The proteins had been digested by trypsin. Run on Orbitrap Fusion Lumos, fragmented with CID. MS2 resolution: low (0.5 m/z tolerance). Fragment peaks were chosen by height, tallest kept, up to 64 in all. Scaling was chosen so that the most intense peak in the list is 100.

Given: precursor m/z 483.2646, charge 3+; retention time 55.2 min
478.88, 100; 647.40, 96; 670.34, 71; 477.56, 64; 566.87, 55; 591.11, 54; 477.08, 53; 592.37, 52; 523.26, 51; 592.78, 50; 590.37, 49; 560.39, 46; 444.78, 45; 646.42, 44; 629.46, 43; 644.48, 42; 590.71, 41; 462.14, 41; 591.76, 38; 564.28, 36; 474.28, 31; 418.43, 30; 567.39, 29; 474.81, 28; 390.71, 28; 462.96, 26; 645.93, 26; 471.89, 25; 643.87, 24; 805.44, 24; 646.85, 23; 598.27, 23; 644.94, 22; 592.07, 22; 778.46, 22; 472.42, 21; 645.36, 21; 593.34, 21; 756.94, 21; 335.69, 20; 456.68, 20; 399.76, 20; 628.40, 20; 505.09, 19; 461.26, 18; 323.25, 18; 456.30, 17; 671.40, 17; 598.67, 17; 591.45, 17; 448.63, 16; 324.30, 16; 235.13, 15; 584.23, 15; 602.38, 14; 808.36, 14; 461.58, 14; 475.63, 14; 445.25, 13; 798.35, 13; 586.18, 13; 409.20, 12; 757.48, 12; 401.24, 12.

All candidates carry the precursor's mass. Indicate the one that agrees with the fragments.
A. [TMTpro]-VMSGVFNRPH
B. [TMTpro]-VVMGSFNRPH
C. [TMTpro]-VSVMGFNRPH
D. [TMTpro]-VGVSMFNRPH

D ([TMTpro]-VGVSMFNRPH). Tally of matched b and y ions: 7 for A, 8 for B, 9 for C and 12 for D.

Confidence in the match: 0.99
Marked peaks:
b4: 647.40
y5: 670.34
parent-H2O³⁺: 477.56
y4: 523.26
b3: 560.39
y7²⁺: 444.78
b8²⁺: 598.27
b5: 778.46
y5²⁺: 335.69
b2: 461.26
y5 iso1: 671.40
y2-H2O: 235.13
y3: 409.20
y6²⁺: 401.24